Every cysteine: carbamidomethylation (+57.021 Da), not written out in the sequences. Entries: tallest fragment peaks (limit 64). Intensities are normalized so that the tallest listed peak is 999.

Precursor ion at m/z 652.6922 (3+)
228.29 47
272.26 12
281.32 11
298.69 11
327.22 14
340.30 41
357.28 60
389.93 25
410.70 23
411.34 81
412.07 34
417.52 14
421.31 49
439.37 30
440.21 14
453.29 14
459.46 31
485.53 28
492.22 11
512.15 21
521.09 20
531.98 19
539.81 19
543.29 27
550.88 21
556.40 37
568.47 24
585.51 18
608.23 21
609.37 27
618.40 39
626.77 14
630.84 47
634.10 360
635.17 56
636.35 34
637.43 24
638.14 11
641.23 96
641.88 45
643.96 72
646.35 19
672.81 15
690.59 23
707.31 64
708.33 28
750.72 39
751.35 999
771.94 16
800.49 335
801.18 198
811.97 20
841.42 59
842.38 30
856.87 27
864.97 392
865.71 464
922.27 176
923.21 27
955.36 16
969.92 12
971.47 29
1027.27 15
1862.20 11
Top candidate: LNEVSFPEAKPDEVLIR - confident, 99%
Molecular formula: C88H142N22O28; Intensity explained: 57%; Cleavages seen: 7 of 16; Protein: Probable quinone oxidoreductase (M408DRAFT_63487, A0A0C3B6D6); Residues: 28-44; Species: Serendipita vermifera; Order not fixed by the main ion series: P7-K10, P11-R17
Explained peaks:
228.29 47 b2
272.26 12 ?
281.32 11 ?
298.69 11 ?
327.22 14 ?
340.30 41 b3-NH3
357.28 60 b3
389.93 25 ?
410.70 23 ?
411.34 81 ?
412.07 34 ?
417.52 14 ?
421.31 49 y7 2+
439.37 30 b4-NH3
440.21 14 ?
453.29 14 ?
459.46 31 ?
485.53 28 ?
492.22 11 ?
512.15 21 ?
521.09 20 ?
531.98 19 ?
539.81 19 ?
543.29 27 b5
550.88 21 ?
556.40 37 ?
568.47 24 ?
585.51 18 ?
608.23 21 ?
609.37 27 ?
618.40 39 ?
626.77 14 ?
630.84 47 ?
634.10 360 y11 2+
635.17 56 ?
636.35 34 ?
637.43 24 ?
638.14 11 ?
641.23 96 ?
641.88 45 ?
643.96 72 ?
646.35 19 ?
672.81 15 ?
690.59 23 b6
707.31 64 ?
708.33 28 ?
750.72 39 ?
751.35 999 y13 2+
771.94 16 ?
800.49 335 y14 2+
801.18 198 ?
811.97 20 ?
841.42 59 y7
842.38 30 y7 iso1
856.87 27 ?
864.97 392 y15 2+
865.71 464 ?
922.27 176 y16 2+
923.21 27 ?
955.36 16 ?
969.92 12 ?
971.47 29 ?
1027.27 15 ?
1862.20 11 ?

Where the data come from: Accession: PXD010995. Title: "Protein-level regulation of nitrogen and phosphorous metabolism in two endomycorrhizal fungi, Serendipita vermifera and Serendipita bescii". Sample organism: Serendipita vermifera MAFF 305830. The sample: method: 2D LC-MS/MS, LTQ Orbitrap. For digestion, trypsin was used. MS2 resolution: low (0.5 m/z tolerance).